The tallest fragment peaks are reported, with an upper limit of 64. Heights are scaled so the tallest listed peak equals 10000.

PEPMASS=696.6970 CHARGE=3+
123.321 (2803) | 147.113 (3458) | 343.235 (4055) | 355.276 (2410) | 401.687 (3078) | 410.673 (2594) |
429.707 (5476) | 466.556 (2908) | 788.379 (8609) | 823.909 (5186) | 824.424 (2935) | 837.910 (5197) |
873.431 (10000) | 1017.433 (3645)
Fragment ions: 147.113 is y1, 343.235 is y3, 429.707 is b7^2, 788.379 is b14^2, 837.910 is b15^2, 873.431 is b16^2
Matches:
  DSRRDLDEMLSSLGVAPVK: probable
Theoretical neutral mass: 2087.0681 Da
Precursor error: +0.5 ppm
Bonds covered: 5 of 18
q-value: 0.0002
Protein's organism: Trichoplusia ni
Observed mass: 2087.069 Da
Stretches of unproven order: D1-D7, E8-G14, P17-V18

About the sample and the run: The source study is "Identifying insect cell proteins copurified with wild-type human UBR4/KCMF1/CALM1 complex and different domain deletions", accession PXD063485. This sample is of Trichoplusia ni origin. Complexes overexpressed in High Five cells, purified by HisTrap and size-exclusion chromatography; in-solution urea denaturation, DTT/IAA, digestion with trypsin, LysC or AspN (semi-specific N-terminal search); Orbitrap Exploris 480. Sample details: strain: High Five cells; material: purified recombinant human UBR4/KCMF1/CALM1 complex with copurified insect proteins; extract: HisTrap affinity and size-exclusion purification. The sample was digested using Asp-N. Instrument: Orbitrap Exploris 480 (fragmentation by HCD).